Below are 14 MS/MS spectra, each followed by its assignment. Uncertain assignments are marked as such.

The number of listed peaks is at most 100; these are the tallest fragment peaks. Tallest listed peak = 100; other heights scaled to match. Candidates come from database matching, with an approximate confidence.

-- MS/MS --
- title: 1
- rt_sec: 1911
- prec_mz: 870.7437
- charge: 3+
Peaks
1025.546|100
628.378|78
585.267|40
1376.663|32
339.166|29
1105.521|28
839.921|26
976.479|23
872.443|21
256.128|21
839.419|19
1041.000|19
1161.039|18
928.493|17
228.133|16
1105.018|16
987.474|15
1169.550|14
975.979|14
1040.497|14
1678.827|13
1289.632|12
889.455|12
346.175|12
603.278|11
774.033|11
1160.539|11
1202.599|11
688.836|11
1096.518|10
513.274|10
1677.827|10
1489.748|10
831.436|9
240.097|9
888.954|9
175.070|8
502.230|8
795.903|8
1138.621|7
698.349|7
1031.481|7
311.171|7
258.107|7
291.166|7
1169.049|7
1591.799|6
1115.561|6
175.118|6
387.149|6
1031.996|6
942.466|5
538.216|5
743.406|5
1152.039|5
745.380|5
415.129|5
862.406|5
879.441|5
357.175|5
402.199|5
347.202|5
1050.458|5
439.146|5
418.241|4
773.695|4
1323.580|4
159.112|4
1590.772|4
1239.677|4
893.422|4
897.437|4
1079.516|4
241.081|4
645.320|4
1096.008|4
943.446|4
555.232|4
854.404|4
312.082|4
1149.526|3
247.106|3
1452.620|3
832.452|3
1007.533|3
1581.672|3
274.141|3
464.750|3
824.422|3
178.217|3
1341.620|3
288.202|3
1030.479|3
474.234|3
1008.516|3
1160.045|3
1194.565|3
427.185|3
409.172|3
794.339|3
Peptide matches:
1) SSVQEEC[Propionamide]VSTISSSKDEDPLAATR 0.90
Explained peaks: 628.38 (y6); 1376.66 (y13); 339.17 (VQE-H2O internal); 1105.52 (y20 2+ isotope); 839.92 (y16 2+ isotope); 976.48 (y18 2+ isotope); 872.44 (y8); 256.13 (b3-H2O); 839.42 (y16 2+); 1041.00 (y19 2+ isotope); 1161.04 (y21-NH3 2+ isotope); 1105.02 (y20 2+); 987.47 (y9); 1169.55 (y21 2+ isotope); 975.98 (y18 2+); 1040.50 (y19 2+); 1678.83 (y16 isotope); 1289.63 (y12); 889.46 (y17 2+ isotope); 1160.54 (y21-NH3 2+); 1202.60 (y11); 688.84 (y13 2+); 1677.83 (y16); 1489.75 (y14); 888.95 (y17 2+); 175.07 (b2); 795.90 (y15 2+); 1031.48 (y19-H2O 2+); 1169.05 (y21 2+); 1115.56 (y10); 175.12 (y1); 387.15 (QEE internal); 743.41 (y7); 745.38 (y14 2+); 357.18 (VQE internal); 402.20 (b4); 347.20 (y3); 418.24 (y4); 645.32 (y12 2+); 1096.01 (y20-H2O 2+); 274.14 (b3); 1160.05 (y21-H2O 2+)

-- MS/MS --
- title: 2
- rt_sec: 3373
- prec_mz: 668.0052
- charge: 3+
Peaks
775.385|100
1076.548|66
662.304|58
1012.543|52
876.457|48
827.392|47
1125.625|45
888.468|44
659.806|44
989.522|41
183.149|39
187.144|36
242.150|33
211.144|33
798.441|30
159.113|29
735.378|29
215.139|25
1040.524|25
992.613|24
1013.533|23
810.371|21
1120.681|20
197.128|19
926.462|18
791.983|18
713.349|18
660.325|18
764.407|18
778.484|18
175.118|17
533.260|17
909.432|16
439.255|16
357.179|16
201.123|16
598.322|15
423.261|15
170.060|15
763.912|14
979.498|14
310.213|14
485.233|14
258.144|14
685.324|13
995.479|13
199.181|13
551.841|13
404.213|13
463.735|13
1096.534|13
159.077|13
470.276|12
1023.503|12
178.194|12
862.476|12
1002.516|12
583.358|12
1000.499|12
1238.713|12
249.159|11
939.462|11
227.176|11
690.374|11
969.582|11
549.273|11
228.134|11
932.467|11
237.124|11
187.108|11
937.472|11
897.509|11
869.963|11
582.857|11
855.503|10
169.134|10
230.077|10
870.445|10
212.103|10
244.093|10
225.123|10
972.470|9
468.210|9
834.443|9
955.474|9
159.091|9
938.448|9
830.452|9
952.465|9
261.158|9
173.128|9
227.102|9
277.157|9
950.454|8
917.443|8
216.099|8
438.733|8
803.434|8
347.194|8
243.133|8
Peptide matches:
1) LQNELDNVSTLLEE[Carbamidomethyl]AEK 0.65
2) LQNELDNVSTLLEEAE[Carbamidomethyl]K 0.05
These differ only in where the modification sits.
Explained peaks, assuming the first: 775.39 (y6); 1076.55 (y9); 662.30 (y5); 827.39 (b7); 888.47 (y7); 989.52 (y8); 242.15 (b2); 810.37 (b7-NH3); 926.46 (b8); 713.35 (b6); 533.26 (y4); 909.43 (b8-NH3); 357.18 (NEL internal); 598.32 (b5); 485.23 (b4); 258.14 (y2-H2O); 995.48 (b9-H2O); 1096.53 (b10-H2O); 870.45 (y7-H2O); 225.12 (b2-NH3); 468.21 (b4-NH3); 347.19 (y3)

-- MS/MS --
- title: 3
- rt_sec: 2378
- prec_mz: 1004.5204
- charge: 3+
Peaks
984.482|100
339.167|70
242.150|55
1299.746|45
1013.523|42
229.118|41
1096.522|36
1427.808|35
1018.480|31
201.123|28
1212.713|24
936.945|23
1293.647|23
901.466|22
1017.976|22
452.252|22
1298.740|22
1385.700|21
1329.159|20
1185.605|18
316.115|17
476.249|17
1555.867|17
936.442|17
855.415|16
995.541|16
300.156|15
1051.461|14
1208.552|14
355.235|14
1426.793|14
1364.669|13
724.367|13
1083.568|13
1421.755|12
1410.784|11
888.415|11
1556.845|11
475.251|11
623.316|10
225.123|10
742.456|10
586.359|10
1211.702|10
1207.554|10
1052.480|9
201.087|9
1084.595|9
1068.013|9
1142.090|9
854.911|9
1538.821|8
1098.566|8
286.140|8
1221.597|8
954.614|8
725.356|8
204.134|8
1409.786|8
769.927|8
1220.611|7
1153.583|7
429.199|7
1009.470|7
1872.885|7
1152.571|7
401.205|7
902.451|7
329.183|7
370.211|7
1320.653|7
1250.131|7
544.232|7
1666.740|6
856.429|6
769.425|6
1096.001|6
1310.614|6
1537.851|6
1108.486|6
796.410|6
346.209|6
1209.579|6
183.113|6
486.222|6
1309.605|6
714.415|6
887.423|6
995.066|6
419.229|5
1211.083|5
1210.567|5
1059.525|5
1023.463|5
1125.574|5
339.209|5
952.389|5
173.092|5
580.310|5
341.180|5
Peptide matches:
1) IQIASESSGIPERPC[Propionamide]VLTGTPESIEQAK 0.35
Explained peaks: 242.15 (b2); 1013.52 (y18 2+); 201.12 (y2-NH3); 1293.65 (y24 2+); 901.47 (y8); 1385.70 (y26 2+); 1329.16 (y25 2+); 1185.61 (y22 2+); 855.42 (b9-H2O); 355.24 (b3); 1083.57 (b11); 475.25 (y4); 225.12 (b2-NH3); 1142.09 (y21 2+); 1098.57 (y20 2+); 401.21 (IASE internal); 329.18 (y3-NH3); 1320.65 (y25-NH3 2+); 1250.13 (y23 2+); 346.21 (y3); 1059.53 (y10)

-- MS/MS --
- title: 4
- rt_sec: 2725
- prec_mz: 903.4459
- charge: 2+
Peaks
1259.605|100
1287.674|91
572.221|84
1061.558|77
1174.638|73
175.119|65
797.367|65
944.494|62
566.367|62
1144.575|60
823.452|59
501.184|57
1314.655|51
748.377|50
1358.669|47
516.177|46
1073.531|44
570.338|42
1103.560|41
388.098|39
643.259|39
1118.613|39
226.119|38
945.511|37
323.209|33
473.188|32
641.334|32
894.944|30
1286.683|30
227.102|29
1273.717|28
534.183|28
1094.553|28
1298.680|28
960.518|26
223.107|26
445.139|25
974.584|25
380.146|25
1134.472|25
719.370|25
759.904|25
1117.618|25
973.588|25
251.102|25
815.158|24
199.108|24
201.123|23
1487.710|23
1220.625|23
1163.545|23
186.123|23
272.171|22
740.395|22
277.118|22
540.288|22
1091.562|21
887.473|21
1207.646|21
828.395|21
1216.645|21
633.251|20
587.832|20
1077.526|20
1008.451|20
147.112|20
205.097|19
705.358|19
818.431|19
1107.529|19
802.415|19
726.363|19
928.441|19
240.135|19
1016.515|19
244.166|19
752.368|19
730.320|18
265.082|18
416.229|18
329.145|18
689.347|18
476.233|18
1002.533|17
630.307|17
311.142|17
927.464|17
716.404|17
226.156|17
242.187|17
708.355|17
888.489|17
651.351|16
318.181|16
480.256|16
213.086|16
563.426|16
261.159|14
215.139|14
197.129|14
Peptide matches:
1) LGFEVDAEGFVTHVER at M+1 0.99
Explained peaks: 1259.61 (y11); 175.12 (y1); 944.49 (y8); 1144.58 (y10); 1358.67 (y12); 1073.53 (y9); 641.33 (y5); 1487.71 (y13); 540.29 (y4); 887.47 (y7); 630.31 (y11 2+); 927.46 (y8-NH3); 318.18 (b3)

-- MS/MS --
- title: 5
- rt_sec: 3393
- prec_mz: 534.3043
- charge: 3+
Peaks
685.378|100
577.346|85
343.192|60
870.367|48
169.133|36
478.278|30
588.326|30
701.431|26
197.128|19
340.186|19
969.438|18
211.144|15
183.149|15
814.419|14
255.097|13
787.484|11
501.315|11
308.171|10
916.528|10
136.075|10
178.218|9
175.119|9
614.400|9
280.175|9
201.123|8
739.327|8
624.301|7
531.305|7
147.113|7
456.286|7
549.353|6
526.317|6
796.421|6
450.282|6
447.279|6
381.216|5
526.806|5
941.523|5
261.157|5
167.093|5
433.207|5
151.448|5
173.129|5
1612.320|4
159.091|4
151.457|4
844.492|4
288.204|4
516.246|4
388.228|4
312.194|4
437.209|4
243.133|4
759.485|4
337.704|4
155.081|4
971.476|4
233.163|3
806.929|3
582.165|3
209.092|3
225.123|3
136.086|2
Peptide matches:
1) H[Carbamidomethyl]LGLVPLEPGGWLR 0.55
2) [Carbamidomethyl]-HLGLVPLEPGGWLR 0.15
These differ only in where the modification sits.
Explained peaks, assuming the first: 685.38 (y6); 577.35 (b5); 343.19 (y6 2+); 169.13 (VP-CO internal); 478.28 (b4); 588.33 (y5); 197.13 (VP internal); 340.19 (PLE internal); 211.14 (PL internal); 183.15 (PL-CO internal); 814.42 (y7); 787.48 (b7); 308.17 (b2); 916.53 (b8); 175.12 (y1); 280.18 (a2); 531.31 (y4); 549.35 (a5); 450.28 (a4); 167.09 (a1); 159.09 (immonium W); 288.20 (y2); 243.13 (LE internal); 759.49 (a7); 337.70 (b6 2+); 155.08 (PG internal); 225.12 (LE-H2O internal)

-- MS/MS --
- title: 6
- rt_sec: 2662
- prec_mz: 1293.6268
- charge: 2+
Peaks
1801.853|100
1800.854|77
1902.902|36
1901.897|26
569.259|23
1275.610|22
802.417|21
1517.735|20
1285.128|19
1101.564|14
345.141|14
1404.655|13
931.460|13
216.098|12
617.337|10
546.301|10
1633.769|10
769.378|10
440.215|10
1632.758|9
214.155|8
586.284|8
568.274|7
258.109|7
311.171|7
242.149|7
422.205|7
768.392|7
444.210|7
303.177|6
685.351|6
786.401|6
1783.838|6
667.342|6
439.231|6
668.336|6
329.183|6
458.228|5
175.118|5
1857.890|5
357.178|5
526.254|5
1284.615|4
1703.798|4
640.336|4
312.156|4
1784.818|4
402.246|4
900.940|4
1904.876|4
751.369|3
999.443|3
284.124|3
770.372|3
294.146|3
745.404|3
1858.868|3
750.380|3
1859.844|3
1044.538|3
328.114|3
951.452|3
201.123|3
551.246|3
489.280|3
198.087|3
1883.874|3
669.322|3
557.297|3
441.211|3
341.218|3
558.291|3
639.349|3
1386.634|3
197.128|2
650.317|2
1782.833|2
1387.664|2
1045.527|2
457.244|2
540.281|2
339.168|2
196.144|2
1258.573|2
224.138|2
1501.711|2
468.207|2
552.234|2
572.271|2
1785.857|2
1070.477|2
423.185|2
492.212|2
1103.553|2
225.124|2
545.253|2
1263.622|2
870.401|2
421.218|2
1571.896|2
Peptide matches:
1) QLSQEVTPADLEC[Propionamide]GLEGQAGSVQR 0.90
Explained peaks: 1801.85 (y17 isotope); 1800.85 (y17); 1902.90 (y18 isotope); 1901.90 (y18); 569.26 (b5-NH3); 1275.61 (y12); 802.42 (y8); 1517.74 (y14); 1285.13 (precursor-NH3 2+); 1101.56 (y11); 345.14 (SQE internal); 1404.66 (y13); 931.46 (y9); 216.10 (SQ internal); 617.34 (y6); 546.30 (y5); 1633.77 (y15 isotope); 769.38 (b7-NH3); 440.22 (b4-NH3); 1632.76 (y15); 214.16 (a2); 586.28 (b5); 568.27 (b5-H2O); 258.11 (QE internal); 311.17 (b3-H2O); 242.15 (b2); 768.39 (b7-H2O); 444.21 (SQEV internal); 303.18 (y2); 685.35 (b6); 786.40 (b7); 1783.84 (y17-NH3); 667.34 (b6-H2O); 439.23 (b4-H2O); 329.18 (b3); 458.23 (LSQE internal); 175.12 (y1); 357.18 (QEV internal); 526.25 (PADLE internal); 1284.62 (precursor-H2O 2+); 1703.80 (y16); 312.16 (b3-NH3); 1784.82 (b16); 402.25 (y3); 900.94 (y17 2+); 284.12 (PAD internal); 745.40 (y7); 1044.54 (y10); 951.45 (y18 2+); 201.12 (LS internal); 489.28 (y4); 198.09 (SQ-H2O internal); 1883.87 (y18-H2O); 558.29 (a5); 1386.63 (y13-H2O); 1782.83 (y17-H2O); 457.24 (b4); 339.17 (QEV-H2O internal); 1258.57 (y12-NH3); 224.14 (b2-H2O); 225.12 (b2-NH3)

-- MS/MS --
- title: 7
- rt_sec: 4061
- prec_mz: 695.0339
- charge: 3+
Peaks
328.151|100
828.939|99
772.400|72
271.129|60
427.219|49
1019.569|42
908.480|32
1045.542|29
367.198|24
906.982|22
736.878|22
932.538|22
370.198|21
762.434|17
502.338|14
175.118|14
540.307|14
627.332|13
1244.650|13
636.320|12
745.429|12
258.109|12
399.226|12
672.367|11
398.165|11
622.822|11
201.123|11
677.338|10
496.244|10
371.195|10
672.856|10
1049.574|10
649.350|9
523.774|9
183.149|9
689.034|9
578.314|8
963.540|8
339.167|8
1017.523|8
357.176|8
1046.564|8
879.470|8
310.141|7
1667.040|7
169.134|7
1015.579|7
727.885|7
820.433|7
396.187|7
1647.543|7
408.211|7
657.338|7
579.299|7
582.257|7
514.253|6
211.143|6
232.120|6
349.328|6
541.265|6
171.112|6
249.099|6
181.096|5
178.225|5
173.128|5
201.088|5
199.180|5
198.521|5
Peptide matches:
1) [Formyl]-LEGVLAEVAQHYQDTLIR 0.85
Explained peaks: 328.15 (b3); 828.94 (y14 2+); 772.40 (y13 2+); 271.13 (b2); 427.22 (b4); 908.48 (y7); 1045.54 (y8); 906.98 (y16 2+); 736.88 (y12 2+); 502.34 (y4); 175.12 (y1); 540.31 (b5); 1244.65 (y10); 745.43 (y6); 399.23 (a4); 672.37 (y11 2+); 622.82 (y10 2+); 371.20 (AEVA internal); 689.03 (precursor-H2O 3+); 310.14 (b3-H2O); 727.89 (y12-H2O 2+); 820.43 (y14-NH3 2+); 579.30 (b11-H2O 2+); 171.11 (VA internal); 201.09 (AE internal)

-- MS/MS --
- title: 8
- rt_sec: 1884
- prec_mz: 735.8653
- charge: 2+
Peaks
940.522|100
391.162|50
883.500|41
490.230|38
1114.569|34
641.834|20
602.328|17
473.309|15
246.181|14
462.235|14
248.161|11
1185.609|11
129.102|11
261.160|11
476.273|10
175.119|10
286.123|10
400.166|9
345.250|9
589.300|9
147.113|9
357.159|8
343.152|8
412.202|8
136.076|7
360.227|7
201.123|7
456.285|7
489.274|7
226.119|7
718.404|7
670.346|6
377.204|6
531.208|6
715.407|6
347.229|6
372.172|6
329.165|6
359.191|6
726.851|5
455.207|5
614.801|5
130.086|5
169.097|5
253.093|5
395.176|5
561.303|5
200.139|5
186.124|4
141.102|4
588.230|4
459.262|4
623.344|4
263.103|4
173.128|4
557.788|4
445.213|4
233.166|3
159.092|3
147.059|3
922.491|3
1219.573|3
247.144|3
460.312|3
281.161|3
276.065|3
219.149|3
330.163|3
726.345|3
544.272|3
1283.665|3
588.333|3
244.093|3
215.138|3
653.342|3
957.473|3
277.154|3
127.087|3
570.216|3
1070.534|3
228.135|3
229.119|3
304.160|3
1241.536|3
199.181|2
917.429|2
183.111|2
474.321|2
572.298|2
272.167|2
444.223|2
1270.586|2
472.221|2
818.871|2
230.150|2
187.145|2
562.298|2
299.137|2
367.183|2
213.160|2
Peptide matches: no confident match

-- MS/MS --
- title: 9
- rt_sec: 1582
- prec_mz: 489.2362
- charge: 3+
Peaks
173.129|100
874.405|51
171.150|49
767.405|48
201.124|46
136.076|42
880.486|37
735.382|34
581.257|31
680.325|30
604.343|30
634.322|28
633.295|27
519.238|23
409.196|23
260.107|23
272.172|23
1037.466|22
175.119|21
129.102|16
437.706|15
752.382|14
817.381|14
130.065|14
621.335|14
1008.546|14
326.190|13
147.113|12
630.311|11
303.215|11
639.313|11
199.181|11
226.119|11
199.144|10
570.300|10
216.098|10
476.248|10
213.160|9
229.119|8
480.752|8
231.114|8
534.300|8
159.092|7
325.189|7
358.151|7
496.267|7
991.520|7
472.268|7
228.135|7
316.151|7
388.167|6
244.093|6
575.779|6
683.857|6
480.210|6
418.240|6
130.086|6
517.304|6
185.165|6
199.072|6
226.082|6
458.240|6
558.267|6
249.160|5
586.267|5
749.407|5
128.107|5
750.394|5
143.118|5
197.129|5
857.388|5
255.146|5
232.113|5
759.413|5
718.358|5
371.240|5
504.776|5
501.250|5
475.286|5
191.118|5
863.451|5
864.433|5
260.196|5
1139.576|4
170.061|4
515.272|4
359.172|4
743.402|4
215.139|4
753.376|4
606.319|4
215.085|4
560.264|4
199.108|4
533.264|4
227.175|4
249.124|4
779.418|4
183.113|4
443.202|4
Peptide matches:
1) TVDIYGHVTC[Propionamide]MR 0.70
Explained peaks: 173.13 (a2); 874.41 (y7); 201.12 (b2); 136.08 (immonium Y); 581.26 (y4); 680.33 (y5); 633.30 (y10 2+); 519.24 (y8 2+); 409.20 (y6 2+); 1037.47 (y8); 175.12 (y1); 437.71 (y7 2+); 817.38 (y6); 358.15 (YGH internal); 316.15 (b3); 575.78 (y9 2+); 480.21 (y3); 183.11 (b2-H2O)

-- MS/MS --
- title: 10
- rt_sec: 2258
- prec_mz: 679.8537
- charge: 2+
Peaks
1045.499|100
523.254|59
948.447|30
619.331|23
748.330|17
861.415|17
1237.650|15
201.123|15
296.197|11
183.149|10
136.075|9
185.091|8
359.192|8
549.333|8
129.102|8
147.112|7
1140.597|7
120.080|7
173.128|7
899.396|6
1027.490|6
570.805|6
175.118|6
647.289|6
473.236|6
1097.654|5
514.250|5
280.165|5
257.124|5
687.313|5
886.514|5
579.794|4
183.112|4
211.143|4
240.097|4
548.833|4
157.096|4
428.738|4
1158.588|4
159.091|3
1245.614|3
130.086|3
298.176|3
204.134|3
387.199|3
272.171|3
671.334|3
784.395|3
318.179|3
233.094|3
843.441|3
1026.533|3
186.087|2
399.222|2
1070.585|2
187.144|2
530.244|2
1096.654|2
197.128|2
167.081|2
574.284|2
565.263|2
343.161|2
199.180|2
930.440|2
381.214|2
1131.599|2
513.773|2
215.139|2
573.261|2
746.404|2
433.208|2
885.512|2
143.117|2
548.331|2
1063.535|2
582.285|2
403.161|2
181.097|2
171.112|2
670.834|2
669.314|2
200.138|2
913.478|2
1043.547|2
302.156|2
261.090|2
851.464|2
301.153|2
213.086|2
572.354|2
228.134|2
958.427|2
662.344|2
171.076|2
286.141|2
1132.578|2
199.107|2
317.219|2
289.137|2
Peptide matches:
1) LSIPSLTC[Propionamide]NPDK 0.75
Explained peaks: 1045.50 (y9); 523.25 (y9 2+); 948.45 (y8); 748.33 (y6); 861.42 (y7); 201.12 (b2); 296.20 (b3-H2O); 183.15 (IP-CO internal); 185.09 (PS internal); 359.19 (y3); 129.10 (y1-H2O); 147.11 (y1); 173.13 (a2); 1027.49 (y9-H2O); 473.24 (y4); 514.25 (y9-H2O 2+); 280.17 (SIP-H2O internal); 687.31 (PSLTC[Propionamide]N internal); 579.79 (y10 2+); 183.11 (b2-H2O); 211.14 (IP internal); 157.10 (PS-CO internal); 1158.59 (y10); 1245.61 (y11); 130.09 (y1-NH3); 298.18 (SIP internal); 671.33 (precursor-NH3 2+); 399.22 (PSLT internal); 187.14 (LT-CO internal); 197.13 (LT-H2O internal); 167.08 (PS-H2O internal); 930.44 (y8-H2O); 215.14 (LT internal); 213.09 (PD internal)

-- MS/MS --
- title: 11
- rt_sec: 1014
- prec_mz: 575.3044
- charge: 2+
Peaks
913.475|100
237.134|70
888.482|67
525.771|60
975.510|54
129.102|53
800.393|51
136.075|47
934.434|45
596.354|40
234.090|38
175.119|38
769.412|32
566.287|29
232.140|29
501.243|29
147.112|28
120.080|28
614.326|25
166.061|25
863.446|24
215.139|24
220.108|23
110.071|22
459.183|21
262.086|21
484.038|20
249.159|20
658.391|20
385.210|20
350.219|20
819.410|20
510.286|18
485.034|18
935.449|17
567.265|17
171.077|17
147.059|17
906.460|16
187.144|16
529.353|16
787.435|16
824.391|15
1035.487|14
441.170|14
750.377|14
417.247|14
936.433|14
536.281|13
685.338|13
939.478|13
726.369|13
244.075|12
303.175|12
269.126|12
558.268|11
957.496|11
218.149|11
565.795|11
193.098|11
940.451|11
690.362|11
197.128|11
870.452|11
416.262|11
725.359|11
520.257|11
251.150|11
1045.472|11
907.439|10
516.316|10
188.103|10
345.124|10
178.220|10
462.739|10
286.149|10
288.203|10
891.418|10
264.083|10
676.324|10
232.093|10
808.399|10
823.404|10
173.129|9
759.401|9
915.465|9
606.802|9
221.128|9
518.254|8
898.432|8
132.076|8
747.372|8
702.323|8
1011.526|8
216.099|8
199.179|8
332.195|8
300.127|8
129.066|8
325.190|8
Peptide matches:
1) VHIE[Carbamidomethyl]IGPDGR 0.75
Explained peaks: 913.48 (y8); 237.13 (b2); 525.77 (y9 2+); 800.39 (y7); 175.12 (y1); 232.14 (y2); 501.24 (y5); 614.33 (y6); 110.07 (immonium H); 350.22 (b3); 536.28 (b4); 325.19 (b5 2+)

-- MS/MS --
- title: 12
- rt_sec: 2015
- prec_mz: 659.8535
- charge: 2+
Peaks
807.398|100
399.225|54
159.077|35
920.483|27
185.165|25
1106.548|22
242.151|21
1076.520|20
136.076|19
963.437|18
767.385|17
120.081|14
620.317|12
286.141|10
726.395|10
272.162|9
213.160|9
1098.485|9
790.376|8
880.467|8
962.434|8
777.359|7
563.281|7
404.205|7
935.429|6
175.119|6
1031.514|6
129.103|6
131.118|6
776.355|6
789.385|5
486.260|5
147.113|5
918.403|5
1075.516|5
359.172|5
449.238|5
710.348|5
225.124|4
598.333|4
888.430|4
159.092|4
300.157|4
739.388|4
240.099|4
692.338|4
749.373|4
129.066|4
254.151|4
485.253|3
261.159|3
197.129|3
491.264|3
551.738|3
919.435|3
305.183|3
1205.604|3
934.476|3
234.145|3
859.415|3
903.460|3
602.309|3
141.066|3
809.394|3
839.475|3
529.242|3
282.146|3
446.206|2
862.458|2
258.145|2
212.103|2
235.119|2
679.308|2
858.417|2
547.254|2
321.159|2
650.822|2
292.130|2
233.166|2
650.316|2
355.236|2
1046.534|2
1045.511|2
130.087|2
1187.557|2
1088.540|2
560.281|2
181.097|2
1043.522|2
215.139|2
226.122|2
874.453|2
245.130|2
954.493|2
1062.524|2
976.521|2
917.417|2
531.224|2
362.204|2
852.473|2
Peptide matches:
1) IVE[Carbamidomethyl]IPFNSTNK 0.90
Explained peaks: 807.40 (y7); 399.23 (b3); 920.48 (y8); 185.17 (a2); 1106.55 (y9); 120.08 (immonium F); 286.14 (VE[Carbamidomethyl] internal); 272.16 (E[Carbamidomethyl]I-CO internal); 213.16 (b2); 790.38 (y7-NH3); 563.28 (y5); 404.21 (y7 2+); 129.10 (y1-H2O); 789.39 (y7-H2O); 147.11 (y1); 359.17 (PFN internal); 449.24 (y4); 710.35 (y6); 300.16 (E[Carbamidomethyl]I internal); 692.34 (y6-H2O); 261.16 (y2); 1205.60 (y10); 903.46 (y8-NH3); 282.15 (y5 2+); 446.21 (PFNS internal); 258.15 (VE[Carbamidomethyl]-CO internal); 547.25 (PFNST internal); 130.09 (y1-NH3); 1088.54 (y9-H2O); 245.13 (PF internal); 362.20 (y3); 852.47 (b7-H2O)

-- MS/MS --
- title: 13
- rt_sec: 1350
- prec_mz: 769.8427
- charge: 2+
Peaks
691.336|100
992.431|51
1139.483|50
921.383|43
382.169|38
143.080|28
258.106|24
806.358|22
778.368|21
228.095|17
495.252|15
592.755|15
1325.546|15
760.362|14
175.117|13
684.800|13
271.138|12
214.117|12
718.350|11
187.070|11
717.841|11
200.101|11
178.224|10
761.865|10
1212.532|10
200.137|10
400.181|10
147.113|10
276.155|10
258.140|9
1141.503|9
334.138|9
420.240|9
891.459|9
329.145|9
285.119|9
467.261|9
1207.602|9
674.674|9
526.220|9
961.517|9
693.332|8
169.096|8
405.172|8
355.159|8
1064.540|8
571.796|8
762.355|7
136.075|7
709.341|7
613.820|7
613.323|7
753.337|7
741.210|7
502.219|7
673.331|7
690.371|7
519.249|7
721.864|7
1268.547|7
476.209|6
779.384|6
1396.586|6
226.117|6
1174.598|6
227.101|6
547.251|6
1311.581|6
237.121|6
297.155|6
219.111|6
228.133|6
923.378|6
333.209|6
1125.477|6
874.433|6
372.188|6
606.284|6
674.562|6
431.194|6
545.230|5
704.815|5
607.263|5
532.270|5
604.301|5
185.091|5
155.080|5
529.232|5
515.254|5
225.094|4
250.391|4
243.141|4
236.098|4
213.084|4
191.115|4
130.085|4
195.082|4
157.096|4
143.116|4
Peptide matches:
1) AAAGEFADDPC[Propionamide]SSVK 0.75
Explained peaks: 691.34 (y6); 992.43 (y9); 1139.48 (y10); 921.38 (y8); 382.17 (b5-H2O); 143.08 (b2); 258.11 (AGE internal); 806.36 (y7); 1325.55 (y12); 271.14 (b4); 214.12 (b3); 187.07 (GE internal); 200.10 (AAG internal); 400.18 (b5); 147.11 (y1); 334.14 (GEF internal); 420.24 (y4); 329.15 (AAGE internal); 405.17 (AGEF internal); 673.33 (y6-H2O); 519.25 (a6); 1268.55 (y11); 1396.59 (y13); 547.25 (b6); 219.11 (FA internal); 333.21 (y3); 545.23 (PC[Propionamide]SSV internal); 185.09 (DP-CO internal); 529.23 (b6-H2O); 243.14 (a4); 213.08 (DP internal); 191.12 (FA-CO internal); 130.09 (y1-NH3)

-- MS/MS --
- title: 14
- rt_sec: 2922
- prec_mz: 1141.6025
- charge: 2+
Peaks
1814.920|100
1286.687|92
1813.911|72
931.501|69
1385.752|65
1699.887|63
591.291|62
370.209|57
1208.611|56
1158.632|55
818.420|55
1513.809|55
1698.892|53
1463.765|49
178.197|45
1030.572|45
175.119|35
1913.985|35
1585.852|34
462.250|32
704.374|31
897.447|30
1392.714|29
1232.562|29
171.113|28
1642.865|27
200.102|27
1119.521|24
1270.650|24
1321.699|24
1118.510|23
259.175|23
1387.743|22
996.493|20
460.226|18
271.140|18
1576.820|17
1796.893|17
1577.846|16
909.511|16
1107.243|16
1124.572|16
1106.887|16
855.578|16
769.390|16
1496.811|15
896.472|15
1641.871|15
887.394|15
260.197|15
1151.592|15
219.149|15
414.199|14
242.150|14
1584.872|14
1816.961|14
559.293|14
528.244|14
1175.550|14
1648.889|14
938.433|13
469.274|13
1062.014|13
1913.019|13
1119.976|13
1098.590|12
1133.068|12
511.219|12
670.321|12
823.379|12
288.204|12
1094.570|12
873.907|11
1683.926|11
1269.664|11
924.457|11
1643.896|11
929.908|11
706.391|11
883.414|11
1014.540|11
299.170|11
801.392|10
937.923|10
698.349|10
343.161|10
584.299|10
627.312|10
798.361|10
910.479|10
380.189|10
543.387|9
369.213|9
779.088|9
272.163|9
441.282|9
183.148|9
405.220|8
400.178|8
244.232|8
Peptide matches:
1) VAAQVDGGAQVQQVLNIEC[Propionamide]LR 0.90
Explained peaks: 1814.92 (y16 isotope); 1286.69 (y10); 1813.91 (y16); 931.50 (y7); 1385.75 (y11); 1699.89 (y15 isotope); 591.29 (y4); 370.21 (b4); 1158.63 (y9); 818.42 (y6); 1513.81 (y12); 1698.89 (y15); 1030.57 (y8); 175.12 (y1); 462.25 (y3); 704.37 (y5); 897.45 (b10); 171.11 (b2); 1642.87 (y14 isotope); 200.10 (AQ internal); 271.14 (AAQ internal); 1796.89 (y16-NH3); 1124.57 (b12); 769.39 (b9); 1641.87 (y14); 414.20 (AQVD internal); 242.15 (b3); 1584.87 (y13); 469.27 (b5); 1133.07 (precursor-NH3 2+); 288.20 (y2); 1269.66 (y10-NH3); 299.17 (AQV internal); 801.39 (y6-NH3); 698.35 (b8); 343.16 (QVD internal); 584.30 (b6); 441.28 (a5)

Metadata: The sample is from Homo sapiens. The sample: strain: HEK-293T; material: cells; genotype: Flag-CDK4 overexpression; treatment: anti-Flag immunoprecipitation; time: 48 h after transfection; extract: Flag M2-agarose pull-down, SDS-PAGE. Proteins were cut into peptides with trypsin. Acquisition details: instrument Orbitrap Fusion Lumos, fragmentation HCD.